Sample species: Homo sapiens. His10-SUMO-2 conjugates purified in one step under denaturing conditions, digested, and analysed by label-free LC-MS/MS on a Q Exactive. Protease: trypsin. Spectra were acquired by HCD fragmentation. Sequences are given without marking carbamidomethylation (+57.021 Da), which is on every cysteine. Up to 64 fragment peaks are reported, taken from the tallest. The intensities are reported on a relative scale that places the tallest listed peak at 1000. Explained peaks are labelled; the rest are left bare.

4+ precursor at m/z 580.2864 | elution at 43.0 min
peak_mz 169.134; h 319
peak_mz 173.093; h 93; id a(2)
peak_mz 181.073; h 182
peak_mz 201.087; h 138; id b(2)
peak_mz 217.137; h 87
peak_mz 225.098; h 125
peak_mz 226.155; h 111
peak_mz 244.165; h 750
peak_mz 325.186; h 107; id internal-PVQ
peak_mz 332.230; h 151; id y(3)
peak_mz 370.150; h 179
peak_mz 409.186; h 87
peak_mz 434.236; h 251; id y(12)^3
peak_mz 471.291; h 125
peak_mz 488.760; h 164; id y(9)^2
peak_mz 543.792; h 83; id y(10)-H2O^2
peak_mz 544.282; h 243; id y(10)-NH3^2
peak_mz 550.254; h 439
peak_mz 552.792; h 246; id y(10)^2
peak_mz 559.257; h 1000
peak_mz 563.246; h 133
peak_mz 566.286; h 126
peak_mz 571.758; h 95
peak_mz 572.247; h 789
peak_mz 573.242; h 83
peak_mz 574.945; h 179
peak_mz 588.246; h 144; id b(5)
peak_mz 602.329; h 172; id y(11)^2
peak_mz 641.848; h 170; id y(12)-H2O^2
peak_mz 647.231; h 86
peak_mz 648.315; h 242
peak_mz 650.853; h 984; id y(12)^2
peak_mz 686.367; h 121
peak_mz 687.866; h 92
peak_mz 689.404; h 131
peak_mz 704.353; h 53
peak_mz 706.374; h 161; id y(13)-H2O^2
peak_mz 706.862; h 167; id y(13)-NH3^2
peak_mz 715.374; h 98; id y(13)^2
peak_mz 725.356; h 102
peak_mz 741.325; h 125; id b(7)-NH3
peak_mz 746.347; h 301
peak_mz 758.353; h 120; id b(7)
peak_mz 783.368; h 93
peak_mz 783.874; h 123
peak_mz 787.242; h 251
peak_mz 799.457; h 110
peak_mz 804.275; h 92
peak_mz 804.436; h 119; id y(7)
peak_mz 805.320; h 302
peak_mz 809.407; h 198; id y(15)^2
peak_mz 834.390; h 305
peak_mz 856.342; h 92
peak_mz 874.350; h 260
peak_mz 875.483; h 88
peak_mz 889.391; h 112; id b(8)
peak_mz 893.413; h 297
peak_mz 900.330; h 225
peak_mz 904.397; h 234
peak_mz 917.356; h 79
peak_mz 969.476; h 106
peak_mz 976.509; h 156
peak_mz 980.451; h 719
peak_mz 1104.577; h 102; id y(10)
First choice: AELNCLGMEPVQTANSRN[Deamidated]GKK
Confidence: low, 60%
Other contenders: AELNCLGMEPVQTAN[Deamidated]SRNGKK (low, 40%)
The peaks do not settle the modification site.
Protein's organism: Homo sapiens
Observed mass: 2317.116 Da